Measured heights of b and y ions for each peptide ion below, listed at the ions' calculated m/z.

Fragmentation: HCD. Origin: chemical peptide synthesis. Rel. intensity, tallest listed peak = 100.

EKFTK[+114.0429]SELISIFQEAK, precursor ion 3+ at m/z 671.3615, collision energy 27
147.113	6.00 y1
218.150	6.00 y2
258.145	4.00 b2
347.193	4.00 y3
368.205	1.00 y6^2
405.213	4.00 b3
411.721	2.00 y7^2
468.263	6.00 y8^2
475.251	7.00 y4
482.740	4.00 b7^2
506.261	4.00 b4
595.824	9.00 b9^2
622.320	45.00 y5
639.340	6.00 b10^2
735.404	23.00 y6
748.399	5.00 b5
753.912	3.00 y12^2
804.436	5.00 y13^2
822.436	100.00 y7
835.431	2.00 b6
877.970	4.00 y14^2
933.486	5.00 b15^2
935.520	37.99 y8
964.473	9.00 b7
1048.604	9.00 y9
1077.557	27.00 b8
1190.642	4.00 b9
1277.674	3.00 b10

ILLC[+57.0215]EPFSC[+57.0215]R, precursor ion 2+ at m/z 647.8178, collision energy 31
175.119	6.00 y1
227.175	66.99 b2
333.655	4.00 y5^2
335.150	3.00 y2
340.259	7.00 b3
422.182	6.00 y3
478.192	6.00 y7^2
500.290	1.00 b4
534.734	7.00 y8^2
569.250	4.00 y4
666.303	100.00 y5
795.345	41.99 y6
955.376	83.01 y7
1068.460	81.98 y8
1181.544	12.00 y9

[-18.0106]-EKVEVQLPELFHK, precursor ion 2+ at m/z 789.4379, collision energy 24
147.113	5.00 y1
240.134	12.00 b2
284.172	20.00 y2
339.203	23.00 b3
431.240	10.00 y3
468.245	24.00 b4
544.324	8.00 y4
555.819	1.00 y9^2
567.314	32.01 b5
620.340	6.00 y10^2
669.874	9.00 y11^2
673.367	2.00 y5
695.372	18.01 b6
716.385	17.00 b12^2
770.420	100.00 y6
808.456	47.00 b7
883.504	33.01 y7
1011.562	33.01 y8
1034.552	3.00 b9
1110.631	18.99 y9
1147.636	4.00 b10
1239.673	13.00 y10
1294.704	8.00 b11
1338.742	3.00 y11
1431.763	4.00 b12